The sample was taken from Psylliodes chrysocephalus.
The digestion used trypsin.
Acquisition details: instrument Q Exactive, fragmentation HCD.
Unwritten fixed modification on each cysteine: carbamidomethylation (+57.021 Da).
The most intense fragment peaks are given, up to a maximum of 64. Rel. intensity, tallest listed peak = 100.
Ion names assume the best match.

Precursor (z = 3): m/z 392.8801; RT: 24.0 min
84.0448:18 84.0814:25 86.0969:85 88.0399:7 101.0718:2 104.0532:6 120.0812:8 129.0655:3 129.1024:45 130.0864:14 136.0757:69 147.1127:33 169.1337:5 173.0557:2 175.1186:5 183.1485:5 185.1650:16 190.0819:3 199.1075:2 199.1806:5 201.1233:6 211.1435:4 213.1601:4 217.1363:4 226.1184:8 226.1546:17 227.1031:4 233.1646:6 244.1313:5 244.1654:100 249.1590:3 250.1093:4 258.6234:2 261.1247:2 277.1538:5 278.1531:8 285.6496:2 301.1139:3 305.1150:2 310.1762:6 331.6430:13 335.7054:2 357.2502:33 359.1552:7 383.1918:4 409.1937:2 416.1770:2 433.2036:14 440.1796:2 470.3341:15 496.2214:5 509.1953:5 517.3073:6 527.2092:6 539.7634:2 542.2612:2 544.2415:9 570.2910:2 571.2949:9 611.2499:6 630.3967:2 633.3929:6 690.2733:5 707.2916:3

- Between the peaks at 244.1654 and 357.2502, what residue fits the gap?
  The difference is 113.0848, which corresponds to leucine or isoleucine (L/I), residue mass 113.0841.

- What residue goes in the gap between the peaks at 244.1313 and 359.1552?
  The gap amounts to 115.0239; the matching residue is aspartate (D) at residue mass 115.0269.

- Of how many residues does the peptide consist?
  Number of residues: 10.

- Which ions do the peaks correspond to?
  {"147.1127": "y1", "244.1654": "y2", "357.2502": "y3", "470.3341": "y4", "633.3929": "y5", "244.1313": "b2", "359.1552": "b3", "416.1770": "b4", "544.2415": "b5", "707.2916": "b6", "129.1024": "y1-H2O", "130.0864": "y1-NH3", "226.1546": "y2-H2O", "226.1184": "b2-H2O", "227.1031": "b2-NH3", "527.2092": "b5-NH3", "690.2733": "b6-NH3", "88.0399": "a1", "173.0557": "internal DG", "183.1485": "internal LP-CO", "211.1435": "internal LP", "249.1590": "internal YL-CO", "277.1538": "internal YL", "301.1139": "internal DGQ", "84.0448": "Imm-Q-NH3", "84.0814": "Imm-K-NH3", "86.0969": "Imm-L/I", "101.0718": "Imm-Q", "136.0757": "Imm-Y"}

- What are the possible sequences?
  DKDGQYLLPK, probability 99%

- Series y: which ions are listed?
  y1, y2, y3, y4 and y5.

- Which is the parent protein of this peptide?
  6-phosphogluconate dehydrogenase, decarboxylating (PSYICH_LOCUS13550, A0A9P0D8A9), residues 243 to 252.

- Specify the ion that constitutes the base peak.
  The ion y2 accounts for m/z 244.1654: the last 2 residues (PK), charge 1+.